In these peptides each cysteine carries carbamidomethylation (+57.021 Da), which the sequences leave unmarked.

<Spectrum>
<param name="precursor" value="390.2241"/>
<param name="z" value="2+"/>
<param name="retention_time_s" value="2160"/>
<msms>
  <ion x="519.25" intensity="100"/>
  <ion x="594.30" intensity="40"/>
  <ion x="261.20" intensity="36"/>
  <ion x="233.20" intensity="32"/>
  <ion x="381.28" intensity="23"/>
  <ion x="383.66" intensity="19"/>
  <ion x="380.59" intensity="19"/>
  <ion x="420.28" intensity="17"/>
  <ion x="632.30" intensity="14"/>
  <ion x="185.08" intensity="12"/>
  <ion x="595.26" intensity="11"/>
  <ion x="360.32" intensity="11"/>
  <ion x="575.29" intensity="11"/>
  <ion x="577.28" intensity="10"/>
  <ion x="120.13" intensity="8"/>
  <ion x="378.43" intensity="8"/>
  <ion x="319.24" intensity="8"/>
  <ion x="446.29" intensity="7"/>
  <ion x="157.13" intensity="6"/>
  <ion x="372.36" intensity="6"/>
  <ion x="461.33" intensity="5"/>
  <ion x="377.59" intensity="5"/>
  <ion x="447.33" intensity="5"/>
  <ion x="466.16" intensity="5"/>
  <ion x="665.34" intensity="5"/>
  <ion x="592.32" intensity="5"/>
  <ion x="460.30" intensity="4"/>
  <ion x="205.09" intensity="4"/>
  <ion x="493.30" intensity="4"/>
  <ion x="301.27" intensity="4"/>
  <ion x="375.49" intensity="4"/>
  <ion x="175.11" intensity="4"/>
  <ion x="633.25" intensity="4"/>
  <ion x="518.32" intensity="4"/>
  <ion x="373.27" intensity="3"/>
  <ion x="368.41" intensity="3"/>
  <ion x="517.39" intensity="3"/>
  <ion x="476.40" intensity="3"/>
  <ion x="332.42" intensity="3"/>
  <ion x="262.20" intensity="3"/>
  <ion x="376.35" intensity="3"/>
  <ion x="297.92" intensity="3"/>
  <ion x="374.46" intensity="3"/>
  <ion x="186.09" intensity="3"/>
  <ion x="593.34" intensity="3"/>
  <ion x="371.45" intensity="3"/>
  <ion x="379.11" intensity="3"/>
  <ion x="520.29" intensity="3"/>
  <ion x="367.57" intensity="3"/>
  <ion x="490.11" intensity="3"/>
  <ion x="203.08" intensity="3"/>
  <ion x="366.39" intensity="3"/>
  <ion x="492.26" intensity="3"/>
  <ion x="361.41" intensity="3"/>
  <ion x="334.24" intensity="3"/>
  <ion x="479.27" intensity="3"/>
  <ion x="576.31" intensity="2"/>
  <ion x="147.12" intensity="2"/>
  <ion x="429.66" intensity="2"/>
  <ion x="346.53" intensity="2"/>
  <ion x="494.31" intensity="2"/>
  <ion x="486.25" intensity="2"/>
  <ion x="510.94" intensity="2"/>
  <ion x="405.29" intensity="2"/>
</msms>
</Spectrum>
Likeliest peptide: FLVTGSR
Probability correct: 70%
Not ruled out: FIVTGSR [25%]
Observed mass: 778.434 Da
Peaks accounted for (best match):
157.13: y1-H2O
175.11: y1
233.20: a2
261.20: b2
262.20: y2
319.24: y3
360.32: b3
361.41: b3 13C
381.28: precursor-H2O^2
420.28: y4
461.33: b4
518.32: b5
519.25: y5
520.29: y5 13C
632.30: y6
633.25: y6 13C

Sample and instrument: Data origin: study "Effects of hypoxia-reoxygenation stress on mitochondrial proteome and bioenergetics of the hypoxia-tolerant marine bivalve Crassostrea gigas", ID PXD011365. Origin (species): Magallana gigas. For digestion, trypsin was used. Which fragmentation method? CID. Fragment m/z values are accurate only to about 0.5.